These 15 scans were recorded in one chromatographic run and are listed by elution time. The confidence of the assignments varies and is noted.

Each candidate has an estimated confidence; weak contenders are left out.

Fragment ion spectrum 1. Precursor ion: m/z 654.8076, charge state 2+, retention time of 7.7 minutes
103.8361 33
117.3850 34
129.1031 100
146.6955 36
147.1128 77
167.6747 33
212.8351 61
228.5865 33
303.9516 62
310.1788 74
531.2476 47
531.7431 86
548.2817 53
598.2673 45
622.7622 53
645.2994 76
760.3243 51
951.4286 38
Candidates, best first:
* LDQC(+57.02)KDHTYK isolated at M+1, 99%
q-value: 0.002
Source protein: Nebulin (Neb, A0A571BF58)
Neutral mass: 1307.601 Da (M+1 peak)
Annotation: 147.1128 (y1), 310.1788 (y2), 548.2817 (y4), 951.4286 (y7), 645.2994 (b5), 760.3243 (b6), 129.1031 (y1-H2O), 531.2476 (y4-NH3), 531.7431 (y8-NH3^2)

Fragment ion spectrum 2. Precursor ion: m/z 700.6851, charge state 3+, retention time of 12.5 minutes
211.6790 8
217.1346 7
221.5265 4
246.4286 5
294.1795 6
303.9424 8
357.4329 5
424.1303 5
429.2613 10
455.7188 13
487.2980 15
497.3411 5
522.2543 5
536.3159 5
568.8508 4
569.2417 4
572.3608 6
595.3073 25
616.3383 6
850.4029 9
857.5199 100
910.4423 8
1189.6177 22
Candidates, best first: no reliable match
Neutral mass: 2099.033 Da

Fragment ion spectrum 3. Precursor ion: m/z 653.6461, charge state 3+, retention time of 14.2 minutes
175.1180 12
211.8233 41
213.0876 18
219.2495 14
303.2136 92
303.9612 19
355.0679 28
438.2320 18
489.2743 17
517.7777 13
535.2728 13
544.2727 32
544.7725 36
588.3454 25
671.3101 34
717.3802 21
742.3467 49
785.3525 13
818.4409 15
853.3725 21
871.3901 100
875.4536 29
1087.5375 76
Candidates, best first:
* MVEVDPEAPTEEEKAQR isolated at M+1, 60%
Neutral mass: 1957.916 Da (M+1 peak)
Annotation: 175.1180 (y1), 1087.5375 (y9), 544.2727 (y9^2), 671.3101 (b6), 871.3901 (b8), 535.2728 (y9-H2O^2), 853.3725 (b8-H2O), 544.7725 (y9^2 13C)

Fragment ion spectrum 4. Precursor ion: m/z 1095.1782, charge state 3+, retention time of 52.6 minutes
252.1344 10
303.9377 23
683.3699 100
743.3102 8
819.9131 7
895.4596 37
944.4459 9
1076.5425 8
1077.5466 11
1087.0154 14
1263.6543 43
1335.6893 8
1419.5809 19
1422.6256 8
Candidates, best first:
* NKC(+57.02)GPGEPAYTDEPVNMSAPATVPDPPENVK isolated at M+2, 60%
Neutral mass: 3282.513 Da (M+2 peak)
Annotation: 683.3699 (y6), 1263.6543 (y12), 743.3102 (b7), 1419.5809 (b13), 1077.5466 (y10-H2O)

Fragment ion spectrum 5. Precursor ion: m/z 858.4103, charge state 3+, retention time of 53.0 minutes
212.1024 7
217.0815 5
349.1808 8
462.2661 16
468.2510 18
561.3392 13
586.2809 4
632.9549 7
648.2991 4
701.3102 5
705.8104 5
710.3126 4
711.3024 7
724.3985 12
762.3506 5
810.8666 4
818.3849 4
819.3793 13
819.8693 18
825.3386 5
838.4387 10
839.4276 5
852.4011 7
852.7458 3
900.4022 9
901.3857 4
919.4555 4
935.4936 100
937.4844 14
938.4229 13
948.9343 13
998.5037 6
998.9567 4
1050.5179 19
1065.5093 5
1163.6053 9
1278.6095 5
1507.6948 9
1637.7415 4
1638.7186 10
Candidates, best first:
* TDLNHEN(+0.98)LKGGDDLDPNYVLSSR, 95%
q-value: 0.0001
Source protein: Creatine kinase M-type (Ckm, P07310)
Neutral mass: 2572.209 Da
Annotation: 349.1808 (y3), 462.2661 (y4), 561.3392 (y5), 724.3985 (y6), 838.4387 (y7), 935.4936 (y8), 468.2510 (y8^2), 1050.5179 (y9), 1163.6053 (y10), 1507.6948 (y14), 1065.5093 (y19^2), 217.0815 (b2), 710.3126 (b6), 825.3386 (b7), 938.4229 (b8), 648.2991 (b12^2), 705.8104 (b13^2), 762.3506 (b14^2), 1638.7186 (b15), 819.8693 (b15^2), 810.8666 (b15-H2O^2), 852.4011 (parent-H2O^3), 212.1024 (PN internal)

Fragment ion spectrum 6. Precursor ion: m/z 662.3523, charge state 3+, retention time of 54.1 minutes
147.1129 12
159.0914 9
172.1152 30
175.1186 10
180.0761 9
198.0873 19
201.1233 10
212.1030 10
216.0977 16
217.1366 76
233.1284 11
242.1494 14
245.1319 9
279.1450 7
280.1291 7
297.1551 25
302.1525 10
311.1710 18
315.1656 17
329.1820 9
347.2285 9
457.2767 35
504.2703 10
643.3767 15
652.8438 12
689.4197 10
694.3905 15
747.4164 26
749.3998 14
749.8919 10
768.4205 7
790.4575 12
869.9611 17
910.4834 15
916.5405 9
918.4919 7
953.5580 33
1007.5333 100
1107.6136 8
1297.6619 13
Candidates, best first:
* MIGALSINDDPKMLHSLK isolated at M+2, 90%
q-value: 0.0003
Source protein: Nebulin (Neb, A0A571BF58)
Neutral mass: 1984.035 Da (M+2 peak)
Annotation: 147.1129 (y1), 347.2285 (y3), 953.5580 (y8), 1297.6619 (y11), 869.9611 (y16^2), 245.1319 (b2), 302.1525 (b3), 217.1366 (a2), 242.1494 (IGA internal), 297.1551 (SIN-H2O internal), 315.1656 (SIN internal), 329.1820 (GALS internal)

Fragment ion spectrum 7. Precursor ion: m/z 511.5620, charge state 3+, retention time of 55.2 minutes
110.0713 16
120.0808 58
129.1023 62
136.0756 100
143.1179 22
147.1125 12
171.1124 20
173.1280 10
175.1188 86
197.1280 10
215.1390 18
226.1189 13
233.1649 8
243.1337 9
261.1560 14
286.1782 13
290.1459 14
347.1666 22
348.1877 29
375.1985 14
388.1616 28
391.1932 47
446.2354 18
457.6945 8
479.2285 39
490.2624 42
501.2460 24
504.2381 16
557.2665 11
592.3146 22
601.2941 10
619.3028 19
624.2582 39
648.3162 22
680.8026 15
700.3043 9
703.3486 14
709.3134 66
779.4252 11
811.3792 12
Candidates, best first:
* IGIFSENEEVTDR with an aluminium ion in place of three protons (+23.958 Da) (unlocalised), 90%
Source protein: Sarcoplasmic/endoplasmic reticulum calcium ATPase 1 (Atp2a1, Q8R429)
Neutral mass: 1531.664 Da
Annotation: 175.1188 (y1), 290.1459 (y2), 391.1932 (y3), 490.2624 (y4), 619.3028 (y5), 171.1124 (b2), 601.2941 (y5-H2O), 143.1179 (a2), 120.0808 (imm F)

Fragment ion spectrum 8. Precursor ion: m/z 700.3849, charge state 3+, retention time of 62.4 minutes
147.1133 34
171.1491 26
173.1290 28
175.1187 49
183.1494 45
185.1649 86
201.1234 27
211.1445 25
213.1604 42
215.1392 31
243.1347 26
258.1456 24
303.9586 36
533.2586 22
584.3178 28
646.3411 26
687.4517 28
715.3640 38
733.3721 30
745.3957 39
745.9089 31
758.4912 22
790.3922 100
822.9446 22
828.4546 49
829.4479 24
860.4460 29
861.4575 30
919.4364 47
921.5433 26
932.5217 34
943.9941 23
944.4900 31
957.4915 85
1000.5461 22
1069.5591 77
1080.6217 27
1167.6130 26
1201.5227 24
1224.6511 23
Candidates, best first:
* VLDKPGPPAGPLEIN(-17.03)GLTAEK, 35%
Neutral mass: 2098.133 Da
Annotation: 147.1133 (y1), 715.3640 (y7), 828.4546 (y8), 957.4915 (y9), 584.3178 (y11^2), 1224.6511 (y12), 745.3957 (y15^2), 943.9941 (y19^2), 1000.5461 (y20^2), 213.1604 (b2), 932.5217 (b10), 258.1456 (y2-H2O), 185.1649 (a2), 944.4900 (y19^2 13C)

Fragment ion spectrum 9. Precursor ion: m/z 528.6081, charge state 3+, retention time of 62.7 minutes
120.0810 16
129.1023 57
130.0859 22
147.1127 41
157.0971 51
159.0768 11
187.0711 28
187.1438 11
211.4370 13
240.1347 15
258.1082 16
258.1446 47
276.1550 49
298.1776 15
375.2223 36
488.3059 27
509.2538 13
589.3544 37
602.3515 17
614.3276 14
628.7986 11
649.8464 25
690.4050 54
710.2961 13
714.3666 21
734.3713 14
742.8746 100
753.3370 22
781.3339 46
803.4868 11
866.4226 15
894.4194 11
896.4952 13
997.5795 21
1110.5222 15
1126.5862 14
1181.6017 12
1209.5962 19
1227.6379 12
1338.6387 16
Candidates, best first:
* VGEATETALTTLVEK and a sodium ion in place of a proton (+21.982 Da), position not fixed by the fragments, 90%
Source protein: Sarcoplasmic/endoplasmic reticulum calcium ATPase 1 (Atp2a1, Q8R429)
Neutral mass: 1582.802 Da
Annotation: 147.1127 (y1), 276.1550 (y2), 375.2223 (y3), 488.3059 (y4), 589.3544 (y5), 690.4050 (y6), 803.4868 (y7), 1126.5862 (y10), 1227.6379 (y11), 614.3276 (y11^2), 649.8464 (y12^2), 714.3666 (y13^2), 742.8746 (y14^2), 157.0971 (b2), 710.2961 (b7), 781.3339 (b8), 894.4194 (b9), 1209.5962 (b12), 130.0859 (y1-NH3), 734.3713 (y14-NH3^2), 129.1023 (a2), 258.1446 (a3), 753.3370 (a8), 866.4226 (a9), 1181.6017 (a12), 159.0768 (GE-CO internal), 187.0711 (GE internal), 258.1082 (GEA internal)

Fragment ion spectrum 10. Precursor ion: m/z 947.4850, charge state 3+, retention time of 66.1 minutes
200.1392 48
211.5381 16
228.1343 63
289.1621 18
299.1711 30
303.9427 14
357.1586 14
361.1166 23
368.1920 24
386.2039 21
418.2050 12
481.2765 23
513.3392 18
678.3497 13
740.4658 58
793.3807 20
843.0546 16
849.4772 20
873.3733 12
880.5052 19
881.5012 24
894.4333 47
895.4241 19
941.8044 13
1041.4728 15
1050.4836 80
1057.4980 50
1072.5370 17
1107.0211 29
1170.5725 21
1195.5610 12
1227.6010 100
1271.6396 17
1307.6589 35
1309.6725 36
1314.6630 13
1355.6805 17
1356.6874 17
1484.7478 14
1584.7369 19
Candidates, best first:
* NLASLKIPSAEMNDKGLYTFEVENR isolated at M+1, 99%
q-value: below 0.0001
Source protein: Titin (Ttn, A2ASS6)
Neutral mass: 2839.433 Da (M+1 peak)
Annotation: 289.1621 (y2), 418.2050 (y3), 793.3807 (y6), 894.4333 (y7), 1057.4980 (y8), 1170.5725 (y9), 1227.6010 (y10), 1355.6805 (y11), 678.3497 (y11^2), 1584.7369 (y13), 1050.4836 (y18^2), 1107.0211 (y19^2), 228.1343 (b2), 299.1711 (b3), 386.2039 (b4), 740.4658 (b7), 1484.7478 (b14), 1041.4728 (y18-H2O^2), 368.1920 (b4-H2O), 481.2765 (b5-H2O), 200.1392 (a2), 361.1166 (MND internal), 1356.6874 (y11 13C)

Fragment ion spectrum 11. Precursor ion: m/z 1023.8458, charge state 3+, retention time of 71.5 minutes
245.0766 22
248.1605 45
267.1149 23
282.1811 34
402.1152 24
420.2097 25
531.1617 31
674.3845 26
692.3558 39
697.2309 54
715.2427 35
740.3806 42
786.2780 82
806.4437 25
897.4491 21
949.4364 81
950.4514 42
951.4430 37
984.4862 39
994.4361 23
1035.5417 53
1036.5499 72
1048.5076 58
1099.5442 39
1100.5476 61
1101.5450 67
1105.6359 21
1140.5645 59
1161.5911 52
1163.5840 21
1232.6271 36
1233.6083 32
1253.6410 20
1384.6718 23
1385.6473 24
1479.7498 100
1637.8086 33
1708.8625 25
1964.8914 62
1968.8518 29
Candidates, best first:
* VTVGDSASLQC(+57.02)QLAGTPEIGVSWYKGDTK isolated at M+2, 90%
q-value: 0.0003
Source protein: Titin (Ttn, A2ASS6)
Neutral mass: 3068.516 Da (M+2 peak)
Annotation: 248.1605 (y2), 420.2097 (y4), 897.4491 (y7), 984.4862 (y8), 1140.5645 (y10), 1253.6410 (y11), 1479.7498 (y13), 740.3806 (y13^2), 1637.8086 (y15), 1708.8625 (y16), 1384.6718 (y26^2), 282.1811 (b3-H2O)

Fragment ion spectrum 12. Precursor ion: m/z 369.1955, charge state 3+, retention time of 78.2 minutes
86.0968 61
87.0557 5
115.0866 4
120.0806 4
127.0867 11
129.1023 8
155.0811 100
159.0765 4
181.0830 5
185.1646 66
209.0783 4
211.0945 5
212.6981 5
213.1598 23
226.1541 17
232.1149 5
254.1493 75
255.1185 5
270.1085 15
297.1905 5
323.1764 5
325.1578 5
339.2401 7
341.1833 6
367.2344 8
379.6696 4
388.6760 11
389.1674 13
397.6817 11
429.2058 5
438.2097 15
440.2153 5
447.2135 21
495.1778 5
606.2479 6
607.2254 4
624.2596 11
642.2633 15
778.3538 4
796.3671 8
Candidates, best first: no peptide assigned
Neutral mass: 1104.565 Da

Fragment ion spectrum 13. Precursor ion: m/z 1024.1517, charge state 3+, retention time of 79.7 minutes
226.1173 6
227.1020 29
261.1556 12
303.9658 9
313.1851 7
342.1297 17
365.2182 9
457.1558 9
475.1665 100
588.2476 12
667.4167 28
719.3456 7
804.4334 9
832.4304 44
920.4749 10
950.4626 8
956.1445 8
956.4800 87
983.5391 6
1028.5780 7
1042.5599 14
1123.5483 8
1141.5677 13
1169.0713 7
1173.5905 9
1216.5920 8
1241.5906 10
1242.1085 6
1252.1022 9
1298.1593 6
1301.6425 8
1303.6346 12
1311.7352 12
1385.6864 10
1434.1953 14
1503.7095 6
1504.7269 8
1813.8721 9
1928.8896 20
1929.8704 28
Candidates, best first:
* YREVNGLPIMESNYFDPSKIQLPEDD isolated at M+1, 65%
* YREVNGLPIMESN(+0.98)YFDPSKIQLPEDD, 20%
Source protein: NADH dehydrogenase [ubiquinone] 1 beta subcomplex subunit 11, mitochondrial (Ndufb11, O09111)
Neutral mass: 3069.433 Da (M+1 peak)
Annotation, taking the likeliest candidate: 475.1665 (y4), 588.2476 (y5), 1141.5677 (y10), 719.3456 (b6), 832.4304 (b7), 1042.5599 (b9), 1173.5905 (b10), 1503.7095 (b13), 1813.8721 (b15), 1928.8896 (b16), 1241.5906 (b21^2), 1298.1593 (b22^2), 457.1558 (y4-H2O), 1123.5483 (y10-H2O), 1169.0713 (b20-NH3^2), 804.4334 (a7), 227.1020 (PE internal), 313.1851 (PSK internal), 342.1297 (PED internal)

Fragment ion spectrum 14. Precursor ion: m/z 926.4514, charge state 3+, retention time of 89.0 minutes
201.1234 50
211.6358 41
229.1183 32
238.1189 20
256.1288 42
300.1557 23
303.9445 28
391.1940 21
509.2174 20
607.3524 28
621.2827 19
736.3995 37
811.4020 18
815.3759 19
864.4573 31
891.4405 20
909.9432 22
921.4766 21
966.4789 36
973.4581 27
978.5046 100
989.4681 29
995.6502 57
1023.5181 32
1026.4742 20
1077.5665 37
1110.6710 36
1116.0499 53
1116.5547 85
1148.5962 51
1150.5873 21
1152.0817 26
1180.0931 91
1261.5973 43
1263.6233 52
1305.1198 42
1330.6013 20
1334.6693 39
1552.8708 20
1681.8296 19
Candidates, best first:
* APSYGAGELLDFSLADAVNQEFLATR plus a sodium ion in place of a proton (+21.982 Da), site not determined, 90%
Source protein: Desmin (Des, P31001)
Neutral mass: 2776.332 Da
Annotation: 607.3524 (y5), 736.3995 (y6), 864.4573 (y7), 978.5046 (y8), 1077.5665 (y9), 1148.5962 (y10), 1263.6233 (y11), 1334.6693 (y12), 1681.8296 (y15), 909.9432 (y16^2), 966.4789 (y17^2), 1116.0499 (y20^2), 1180.0931 (y22^2), 1261.5973 (y23^2), 1305.1198 (y24^2), 256.1288 (b3), 1330.6013 (b13), 238.1189 (b3-H2O), 201.1234 (SL internal), 300.1557 (GEL internal), 1116.5547 (y20^2 13C)

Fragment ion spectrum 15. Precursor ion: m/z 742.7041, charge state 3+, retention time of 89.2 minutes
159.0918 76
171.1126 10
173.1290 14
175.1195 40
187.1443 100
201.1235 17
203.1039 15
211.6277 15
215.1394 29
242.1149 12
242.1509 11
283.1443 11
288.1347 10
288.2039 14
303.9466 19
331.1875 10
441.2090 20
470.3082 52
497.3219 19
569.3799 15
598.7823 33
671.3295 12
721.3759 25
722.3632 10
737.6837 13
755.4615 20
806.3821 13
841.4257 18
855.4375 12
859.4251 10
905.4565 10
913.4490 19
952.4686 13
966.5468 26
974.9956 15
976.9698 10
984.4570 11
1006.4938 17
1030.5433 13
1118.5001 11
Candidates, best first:
* TLWTILDVTDQM(+15.99)WVPVVR + a calcium ion in place of two protons (+37.947 Da) (site open), 40%
Neutral mass: 2225.090 Da
Annotation: 175.1195 (y1), 470.3082 (y4), 569.3799 (y5), 755.4615 (y6), 1030.5433 (y8), 806.3821 (y13^2), 913.4490 (y15^2), 1006.4938 (y16^2), 671.3295 (y16^3), 215.1394 (b2), 187.1443 (a2), 721.3759 (parent-CH4SO^3), 173.1290 (VT-CO internal), 201.1235 (VT internal), 288.1347 (WT internal), 159.0918 (imm W)

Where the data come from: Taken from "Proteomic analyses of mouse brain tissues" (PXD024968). organism=Mus musculus. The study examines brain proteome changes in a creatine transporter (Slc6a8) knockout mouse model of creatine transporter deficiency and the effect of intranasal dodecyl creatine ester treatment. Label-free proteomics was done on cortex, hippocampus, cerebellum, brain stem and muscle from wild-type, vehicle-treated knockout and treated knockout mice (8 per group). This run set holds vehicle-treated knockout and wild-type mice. Proteins were cut into peptides with trypsin. Instrument used: Q Exactive HF. Fragmentation used: HCD.